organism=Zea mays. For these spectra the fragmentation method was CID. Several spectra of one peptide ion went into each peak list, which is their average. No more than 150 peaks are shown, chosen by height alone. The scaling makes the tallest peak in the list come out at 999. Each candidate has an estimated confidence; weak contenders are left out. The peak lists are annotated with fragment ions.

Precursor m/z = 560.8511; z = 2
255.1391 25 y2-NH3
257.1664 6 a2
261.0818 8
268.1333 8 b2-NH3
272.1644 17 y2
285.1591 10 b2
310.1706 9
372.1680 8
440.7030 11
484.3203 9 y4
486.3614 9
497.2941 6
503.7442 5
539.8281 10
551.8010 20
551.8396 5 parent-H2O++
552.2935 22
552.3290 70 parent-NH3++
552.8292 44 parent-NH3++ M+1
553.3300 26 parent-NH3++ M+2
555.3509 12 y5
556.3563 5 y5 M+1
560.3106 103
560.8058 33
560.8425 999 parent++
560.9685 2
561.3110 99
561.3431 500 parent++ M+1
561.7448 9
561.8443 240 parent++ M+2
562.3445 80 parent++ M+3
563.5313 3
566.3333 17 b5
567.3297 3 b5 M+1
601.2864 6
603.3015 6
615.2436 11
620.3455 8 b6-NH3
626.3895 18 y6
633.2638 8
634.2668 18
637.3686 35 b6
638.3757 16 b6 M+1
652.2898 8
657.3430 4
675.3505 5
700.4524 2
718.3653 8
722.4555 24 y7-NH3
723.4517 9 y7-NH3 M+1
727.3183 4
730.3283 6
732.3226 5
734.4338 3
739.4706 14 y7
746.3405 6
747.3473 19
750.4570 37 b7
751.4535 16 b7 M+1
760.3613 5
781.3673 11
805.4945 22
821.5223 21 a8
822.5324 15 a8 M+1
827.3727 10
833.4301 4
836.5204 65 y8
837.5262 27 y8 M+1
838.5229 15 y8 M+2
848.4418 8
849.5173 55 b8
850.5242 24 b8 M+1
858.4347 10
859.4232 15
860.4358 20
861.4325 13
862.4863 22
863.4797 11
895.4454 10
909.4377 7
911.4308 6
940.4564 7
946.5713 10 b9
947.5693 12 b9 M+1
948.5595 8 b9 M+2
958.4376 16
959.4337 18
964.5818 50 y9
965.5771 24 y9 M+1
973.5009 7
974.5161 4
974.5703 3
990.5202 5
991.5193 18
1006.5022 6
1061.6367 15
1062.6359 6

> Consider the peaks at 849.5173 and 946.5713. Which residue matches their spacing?
It works out to 97.0540, which fits proline (P) (residue mass 97.0528).

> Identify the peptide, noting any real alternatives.
RQPLAALVPR (very high, 99%)

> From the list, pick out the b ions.
b2, b5, b6, b7, b8 and b9.

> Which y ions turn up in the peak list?
y2, y4, y5, y6, y7, y8 and y9.